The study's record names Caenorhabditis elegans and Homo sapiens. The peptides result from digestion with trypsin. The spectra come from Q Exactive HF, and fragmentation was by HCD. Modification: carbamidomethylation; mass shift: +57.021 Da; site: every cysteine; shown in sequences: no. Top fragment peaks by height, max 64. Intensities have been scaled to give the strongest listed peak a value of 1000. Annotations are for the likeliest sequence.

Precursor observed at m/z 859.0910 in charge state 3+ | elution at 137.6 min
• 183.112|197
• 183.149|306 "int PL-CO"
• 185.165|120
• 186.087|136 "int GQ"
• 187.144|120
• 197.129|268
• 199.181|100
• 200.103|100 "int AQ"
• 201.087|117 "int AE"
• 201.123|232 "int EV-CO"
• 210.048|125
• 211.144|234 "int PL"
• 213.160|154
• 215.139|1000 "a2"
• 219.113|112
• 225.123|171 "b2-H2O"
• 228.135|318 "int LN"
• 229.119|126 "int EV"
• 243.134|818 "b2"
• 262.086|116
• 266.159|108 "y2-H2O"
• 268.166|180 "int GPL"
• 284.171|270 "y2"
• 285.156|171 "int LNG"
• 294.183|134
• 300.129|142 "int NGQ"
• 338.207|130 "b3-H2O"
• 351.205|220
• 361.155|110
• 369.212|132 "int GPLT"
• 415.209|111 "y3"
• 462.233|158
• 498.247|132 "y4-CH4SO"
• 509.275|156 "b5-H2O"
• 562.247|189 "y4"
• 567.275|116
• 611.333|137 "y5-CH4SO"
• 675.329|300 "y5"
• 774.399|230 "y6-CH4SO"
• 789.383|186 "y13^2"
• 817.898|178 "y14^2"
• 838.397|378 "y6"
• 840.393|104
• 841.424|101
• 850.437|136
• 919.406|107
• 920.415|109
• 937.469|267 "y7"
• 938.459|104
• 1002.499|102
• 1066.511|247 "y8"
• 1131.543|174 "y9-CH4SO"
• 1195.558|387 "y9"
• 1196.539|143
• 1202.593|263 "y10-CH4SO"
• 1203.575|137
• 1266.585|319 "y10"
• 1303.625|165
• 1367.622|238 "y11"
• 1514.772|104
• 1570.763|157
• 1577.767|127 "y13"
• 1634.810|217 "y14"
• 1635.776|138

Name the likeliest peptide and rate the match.
ELLNGQSAQGPLTAEEVYLM[Oxidation]MHK [probable]; alternatively ELLNGQSAQGPLTAEEVYLMM[Oxidation]HK [unlikely]
The fragments leave the site open.

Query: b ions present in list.
b2.

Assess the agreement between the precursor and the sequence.
Referenced to the computed m/z of 859.0892, the error is +2.1 ppm.

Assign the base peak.
What appears at m/z 215.139 is a2, namely the first 2 residues (EL), charge 1+, minus CO.